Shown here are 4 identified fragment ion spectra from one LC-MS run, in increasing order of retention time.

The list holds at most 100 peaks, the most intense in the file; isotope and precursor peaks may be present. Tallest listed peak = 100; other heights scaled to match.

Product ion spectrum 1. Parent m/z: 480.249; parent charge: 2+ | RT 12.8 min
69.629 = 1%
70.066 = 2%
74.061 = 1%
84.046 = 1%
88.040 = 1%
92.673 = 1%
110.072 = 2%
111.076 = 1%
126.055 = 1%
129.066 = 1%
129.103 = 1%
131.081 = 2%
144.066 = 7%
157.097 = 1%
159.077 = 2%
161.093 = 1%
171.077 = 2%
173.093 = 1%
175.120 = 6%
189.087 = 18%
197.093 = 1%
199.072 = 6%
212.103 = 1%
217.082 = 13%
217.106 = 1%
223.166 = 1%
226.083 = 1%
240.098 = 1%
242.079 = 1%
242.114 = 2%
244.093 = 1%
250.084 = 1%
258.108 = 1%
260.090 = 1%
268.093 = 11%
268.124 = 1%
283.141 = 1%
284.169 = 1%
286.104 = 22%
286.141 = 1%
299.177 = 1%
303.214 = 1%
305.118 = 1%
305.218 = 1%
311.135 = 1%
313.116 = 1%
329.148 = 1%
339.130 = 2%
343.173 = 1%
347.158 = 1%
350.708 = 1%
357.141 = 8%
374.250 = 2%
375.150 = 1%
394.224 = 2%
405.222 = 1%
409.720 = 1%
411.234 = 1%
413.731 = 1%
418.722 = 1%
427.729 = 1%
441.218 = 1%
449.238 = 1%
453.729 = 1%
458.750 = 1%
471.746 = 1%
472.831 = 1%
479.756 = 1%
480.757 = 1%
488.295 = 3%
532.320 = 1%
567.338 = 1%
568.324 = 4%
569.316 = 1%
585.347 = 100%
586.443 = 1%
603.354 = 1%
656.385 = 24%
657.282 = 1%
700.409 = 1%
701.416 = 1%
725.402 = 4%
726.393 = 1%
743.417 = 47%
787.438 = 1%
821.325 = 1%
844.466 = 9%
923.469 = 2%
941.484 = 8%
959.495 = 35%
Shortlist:
1. DTSAPNAKR | 0.99
Formula: C38H66N14O15
Intensity explained: 84%
Interpreted peaks: 70.066: immonium P; 74.061: immonium T; 88.040: a1; 131.081: SA-CO internal; 159.077: SA internal; 175.120: y1; 189.087: a2; 199.072: b2-H2O; 212.103: PN internal; 217.082: b2; 283.141: APN internal; 286.104: b3-H2O; 303.214: y2; 347.158: a4; 357.141: b4-H2O; 374.250: y3; 375.150: b4; 411.234: PNAK internal; 413.731: y8-H2O^2; 488.295: y4; 568.324: y5-NH3; 585.347: y5; 656.385: y6; 657.282: b7; 725.402: y7-H2O; 726.393: y7-NH3; 743.417: y7; 844.466: y8; 959.495: p

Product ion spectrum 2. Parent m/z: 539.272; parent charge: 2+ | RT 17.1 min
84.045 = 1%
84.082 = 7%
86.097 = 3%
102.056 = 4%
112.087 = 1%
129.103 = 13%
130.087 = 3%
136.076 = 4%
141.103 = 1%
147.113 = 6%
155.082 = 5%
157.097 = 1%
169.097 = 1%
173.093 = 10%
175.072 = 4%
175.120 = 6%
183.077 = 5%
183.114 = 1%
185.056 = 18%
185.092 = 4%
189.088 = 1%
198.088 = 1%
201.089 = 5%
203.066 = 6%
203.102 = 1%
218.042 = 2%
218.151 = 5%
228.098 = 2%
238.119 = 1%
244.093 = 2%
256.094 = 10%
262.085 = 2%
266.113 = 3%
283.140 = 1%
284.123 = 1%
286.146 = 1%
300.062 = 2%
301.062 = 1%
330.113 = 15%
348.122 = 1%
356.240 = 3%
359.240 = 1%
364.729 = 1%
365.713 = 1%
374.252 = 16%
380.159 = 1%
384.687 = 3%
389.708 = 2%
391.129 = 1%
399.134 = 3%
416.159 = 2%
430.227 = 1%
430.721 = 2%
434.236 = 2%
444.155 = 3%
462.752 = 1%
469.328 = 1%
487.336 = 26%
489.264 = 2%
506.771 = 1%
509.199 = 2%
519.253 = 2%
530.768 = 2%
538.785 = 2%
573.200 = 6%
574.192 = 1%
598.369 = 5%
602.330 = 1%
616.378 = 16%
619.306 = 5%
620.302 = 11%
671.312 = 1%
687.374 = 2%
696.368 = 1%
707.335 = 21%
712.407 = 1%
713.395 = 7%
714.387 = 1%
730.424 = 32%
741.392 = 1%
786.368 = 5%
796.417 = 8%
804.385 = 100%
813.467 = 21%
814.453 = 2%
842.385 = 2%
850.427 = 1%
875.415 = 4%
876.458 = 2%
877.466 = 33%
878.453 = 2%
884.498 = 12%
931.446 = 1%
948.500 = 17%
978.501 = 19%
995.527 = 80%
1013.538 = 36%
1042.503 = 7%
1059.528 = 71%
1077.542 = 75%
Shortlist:
1. EAM[Oxidation]NEIRAK | 0.99
Formula: C43H76N14O16S
Intensity explained: 40%
Interpreted peaks: 84.045: immonium E-H2O; 84.082: immonium K-NH3; 86.097: immonium L/I; 102.056: a1; 112.087: immonium R-NH3; 129.103: y1-H2O; 130.087: y1-NH3; 147.113: y1; 173.093: a2; 183.077: b2-H2O; 201.089: b2; 218.151: y2; 284.123: b3-CH4SO; 330.113: b3-H2O; 348.122: b3; 356.240: y3-H2O; 365.713: y6^2; 374.252: y3; 391.129: M[Oxidation]NE internal; 430.227: y7-H2O^2; 430.721: y7-NH3^2; 444.155: b4-H2O; 469.328: y4-H2O; 487.336: y4; 530.768: p-NH3^2; 573.200: b5-H2O; 574.192: b5-NH3; 598.369: y5-H2O; 616.378: y5; 712.407: y6-H2O; 713.395: y6-NH3; 730.424: y6; 842.385: b7-H2O; 877.466: y7; 884.498: y8-CH4SO; 931.446: b8; 948.500: y8; 1077.542: p

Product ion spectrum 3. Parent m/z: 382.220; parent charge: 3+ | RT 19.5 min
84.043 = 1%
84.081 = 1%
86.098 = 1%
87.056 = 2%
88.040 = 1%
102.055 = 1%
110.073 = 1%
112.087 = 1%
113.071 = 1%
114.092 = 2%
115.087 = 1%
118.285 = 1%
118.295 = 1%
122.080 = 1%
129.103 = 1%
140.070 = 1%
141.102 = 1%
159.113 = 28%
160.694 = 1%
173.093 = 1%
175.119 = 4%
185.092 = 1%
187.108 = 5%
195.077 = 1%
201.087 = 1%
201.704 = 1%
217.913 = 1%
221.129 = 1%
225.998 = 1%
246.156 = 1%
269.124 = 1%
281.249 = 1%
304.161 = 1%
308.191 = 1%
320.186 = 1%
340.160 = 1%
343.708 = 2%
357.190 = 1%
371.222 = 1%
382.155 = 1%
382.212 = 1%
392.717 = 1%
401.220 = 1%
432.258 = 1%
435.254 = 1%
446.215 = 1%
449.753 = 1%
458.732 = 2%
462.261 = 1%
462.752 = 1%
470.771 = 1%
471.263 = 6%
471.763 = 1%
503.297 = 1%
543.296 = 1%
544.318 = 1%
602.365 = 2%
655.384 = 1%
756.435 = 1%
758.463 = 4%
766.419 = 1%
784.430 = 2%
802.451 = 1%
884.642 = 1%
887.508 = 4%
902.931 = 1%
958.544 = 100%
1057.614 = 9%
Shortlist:
1. SVAERVAKER | 0.99
Formula: C47H85N17O16
Intensity explained: 86%
Interpreted peaks: 84.043: immonium E-H2O; 84.081: immonium K-NH3; 102.055: immonium E; 112.087: immonium R-NH3; 159.113: a2; 173.093: AE-CO internal; 175.119: y1; 187.108: b2; 201.087: AE internal; 304.161: y2; 320.186: y8^3; 357.190: AER internal; 371.222: y6-NH3^2; 432.258: y3; 435.254: y7-H2O^2; 470.771: y8-H2O^2; 471.263: y8-NH3^2; 471.763: y8-NH3^2 M+1; 503.297: y4; 602.365: y5; 758.463: y6; 887.508: y7; 958.544: y8; 1057.614: y9

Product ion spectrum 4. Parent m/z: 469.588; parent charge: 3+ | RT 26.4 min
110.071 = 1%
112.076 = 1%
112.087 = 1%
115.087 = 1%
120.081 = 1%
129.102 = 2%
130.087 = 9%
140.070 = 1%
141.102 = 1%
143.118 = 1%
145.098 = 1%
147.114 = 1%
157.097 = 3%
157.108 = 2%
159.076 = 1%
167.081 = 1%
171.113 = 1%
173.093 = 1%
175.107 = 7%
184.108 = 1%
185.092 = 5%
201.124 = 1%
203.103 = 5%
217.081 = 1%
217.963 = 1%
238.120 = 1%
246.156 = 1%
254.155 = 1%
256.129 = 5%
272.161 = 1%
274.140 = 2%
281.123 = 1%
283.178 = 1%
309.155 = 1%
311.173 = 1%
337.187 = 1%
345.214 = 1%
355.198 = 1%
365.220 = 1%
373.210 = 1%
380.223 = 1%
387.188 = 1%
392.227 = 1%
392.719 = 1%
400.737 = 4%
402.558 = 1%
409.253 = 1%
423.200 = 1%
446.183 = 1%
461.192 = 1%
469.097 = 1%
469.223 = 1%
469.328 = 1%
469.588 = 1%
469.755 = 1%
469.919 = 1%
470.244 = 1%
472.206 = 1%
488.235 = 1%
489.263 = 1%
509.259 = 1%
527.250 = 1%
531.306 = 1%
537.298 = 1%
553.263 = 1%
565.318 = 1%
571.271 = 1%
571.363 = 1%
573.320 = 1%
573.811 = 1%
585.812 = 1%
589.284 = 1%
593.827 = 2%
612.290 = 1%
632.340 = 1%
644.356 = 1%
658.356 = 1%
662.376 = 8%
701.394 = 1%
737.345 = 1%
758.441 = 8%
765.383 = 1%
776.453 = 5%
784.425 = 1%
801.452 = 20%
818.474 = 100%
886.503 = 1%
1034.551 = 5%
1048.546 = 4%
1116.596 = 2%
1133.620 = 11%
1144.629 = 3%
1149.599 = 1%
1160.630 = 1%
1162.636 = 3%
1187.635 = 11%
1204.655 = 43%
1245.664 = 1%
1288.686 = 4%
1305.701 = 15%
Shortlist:
1. TTAVTDPRYRAR | 0.90
Formula: C59H99N21O19
Intensity explained: 77%
Interpreted peaks: 112.087: immonium R-NH3; 143.118: AV-CO internal; 145.098: TA-CO internal; 157.108: y1-H2O; 171.113: AV internal; 173.093: TA internal; 175.107: a2; 185.092: b2-H2O; 201.124: VT internal; 203.103: b2; 217.081: TD internal; 246.156: y2; 256.129: b3-H2O; 272.161: TAV internal; 274.140: b3; 345.214: a4; 355.198: b4-H2O; 373.210: b4; 387.188: AVTD internal; 469.588: p^3; 469.919: p^3 M+1; 565.318: y4; 571.271: b6-H2O; 589.284: b6; 593.827: y10-H2O^2; 644.356: y11-H2O^2; 801.452: y6-NH3; 818.474: y6; 1034.551: y8; 1116.596: y9-NH3; 1133.620: y9; 1187.635: y10-NH3; 1204.655: y10; 1288.686: y11-NH3; 1305.701: y11

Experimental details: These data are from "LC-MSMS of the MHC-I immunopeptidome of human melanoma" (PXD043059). Taxon: Homo sapiens. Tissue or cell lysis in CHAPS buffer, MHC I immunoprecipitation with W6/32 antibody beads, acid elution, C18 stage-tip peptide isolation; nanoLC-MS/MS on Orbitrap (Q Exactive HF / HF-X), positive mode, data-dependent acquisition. The sample: extract: MHC class I immunoprecipitated peptides. The samples were not digested with a protease.